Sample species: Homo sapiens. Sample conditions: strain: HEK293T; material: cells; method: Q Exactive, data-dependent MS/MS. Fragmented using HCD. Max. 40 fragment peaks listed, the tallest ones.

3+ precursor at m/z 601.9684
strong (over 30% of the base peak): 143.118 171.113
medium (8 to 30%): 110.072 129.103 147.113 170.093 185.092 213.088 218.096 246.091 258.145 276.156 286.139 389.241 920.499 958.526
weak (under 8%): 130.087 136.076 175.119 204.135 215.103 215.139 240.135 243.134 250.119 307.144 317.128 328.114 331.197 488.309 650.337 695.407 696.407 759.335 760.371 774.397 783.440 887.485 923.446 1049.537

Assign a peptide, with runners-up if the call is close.
AVDPDSGLEHSAHVLEK [99%]

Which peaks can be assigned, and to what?
147.113 y1; 276.156 y2; 389.241 y3; 488.309 y4; 696.407 y6; 783.440 y7; 920.499 y8; 1049.537 y9; 171.113 b2; 286.139 b3; 129.103 y1-H2O; 130.087 y1-NH3; 143.118 a2; 258.145 a3; 185.092 int(DP-CO); 213.088 int(DP); 215.103 int(VD); 215.139 int(LE-CO); 243.134 int(LE); 328.114 int(DPD); 110.072 imm. H